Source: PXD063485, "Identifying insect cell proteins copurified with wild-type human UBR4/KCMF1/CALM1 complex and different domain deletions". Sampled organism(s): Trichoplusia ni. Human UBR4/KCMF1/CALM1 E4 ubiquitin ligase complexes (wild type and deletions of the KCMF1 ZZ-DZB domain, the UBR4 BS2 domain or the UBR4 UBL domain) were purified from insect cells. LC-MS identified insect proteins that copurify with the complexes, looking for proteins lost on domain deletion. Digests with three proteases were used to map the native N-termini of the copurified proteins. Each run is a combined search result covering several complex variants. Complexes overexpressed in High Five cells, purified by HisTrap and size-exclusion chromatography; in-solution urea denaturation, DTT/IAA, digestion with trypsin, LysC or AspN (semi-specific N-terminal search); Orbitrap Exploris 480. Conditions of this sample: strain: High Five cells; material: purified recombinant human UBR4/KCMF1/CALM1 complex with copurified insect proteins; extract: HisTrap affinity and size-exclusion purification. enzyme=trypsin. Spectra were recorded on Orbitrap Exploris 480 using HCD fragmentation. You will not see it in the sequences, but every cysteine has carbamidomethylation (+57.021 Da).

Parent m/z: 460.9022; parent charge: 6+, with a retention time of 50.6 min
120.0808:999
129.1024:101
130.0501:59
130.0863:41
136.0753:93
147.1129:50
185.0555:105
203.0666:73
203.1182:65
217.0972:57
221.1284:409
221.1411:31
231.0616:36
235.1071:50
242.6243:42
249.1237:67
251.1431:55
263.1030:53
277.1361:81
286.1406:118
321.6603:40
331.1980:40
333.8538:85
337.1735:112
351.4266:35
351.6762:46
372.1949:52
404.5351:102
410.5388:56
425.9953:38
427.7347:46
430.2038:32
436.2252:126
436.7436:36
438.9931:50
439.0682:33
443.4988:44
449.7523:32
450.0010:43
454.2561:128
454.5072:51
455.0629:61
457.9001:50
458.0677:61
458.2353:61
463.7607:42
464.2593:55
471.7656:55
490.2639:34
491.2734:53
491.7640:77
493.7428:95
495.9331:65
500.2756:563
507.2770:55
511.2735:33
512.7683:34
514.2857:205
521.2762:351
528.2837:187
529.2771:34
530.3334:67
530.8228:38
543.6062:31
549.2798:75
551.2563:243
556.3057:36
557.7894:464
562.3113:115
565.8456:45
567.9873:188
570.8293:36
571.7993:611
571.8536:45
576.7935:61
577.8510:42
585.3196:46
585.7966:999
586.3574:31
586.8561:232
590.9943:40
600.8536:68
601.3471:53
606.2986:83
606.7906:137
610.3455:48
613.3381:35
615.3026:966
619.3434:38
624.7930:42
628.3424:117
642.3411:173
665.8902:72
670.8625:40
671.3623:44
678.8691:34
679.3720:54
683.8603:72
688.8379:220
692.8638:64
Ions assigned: 120.0808 [imm(F)], 129.1024 [y1-H2O], 130.0863 [y1-NH3], 147.1129 [y1], 185.0555 [b2-H2O], 203.0666 [b2], 221.1284 [TF-CO internal], 231.0616 [DD internal], 235.1071 [FD-CO internal], 249.1237 [TF internal], 263.1030 [FD internal], 331.1980 [y3], 333.8538 [y10+++], 372.1949 [y11+++], 410.5388 [y12+++], 427.7347 [y8-NH3++], 430.2038 [b4], 457.9001 [prec-H2O^6], 458.0677 [prec-NH3^6], 458.2353 [prec-NH3^6 isotope], 464.2593 [b8++], 471.7656 [y9++], 491.2734 [y10-H2O++], 491.7640 [y10-NH3++], 500.2756 [y10++], 511.2735 [b13+++], 512.7683 [b9-NH3++], 521.2762 [b9++], 529.2771 [b5], 549.2798 [y11-NH3++], 557.7894 [y11++], 576.7935 [b10-H2O++], 585.7966 [b10++], 601.3471 [y6], 606.2986 [y12-H2O++], 606.7906 [y12-NH3++], 615.3026 [y12++], 642.3411 [b11++], 683.8603 [b12-H2O++], 688.8379 [y13++], 692.8638 [b12++]
Proposed peptide: DSRAVIRENELTFDDGANRGGRPSK
Assignment confidence: secure
Theoretical neutral mass: 2759.3699 Da
Mass error: -0.1 ppm
Explained intensity: 60%
Bond coverage: 15 of 24
Source protein: Chromodomain-helicase-DNA-binding protein Mi-2 homolog isoform X1 (LOC113504594, A0A7E5WPT3)
Position in protein: 819-843
Protein's organism: Trichoplusia ni
Measured neutral mass: 2759.370 Da
Residues the ladder does not order: D1-S2, R3-A4, I6-E8, A17-R19, G20-R22, P23-S24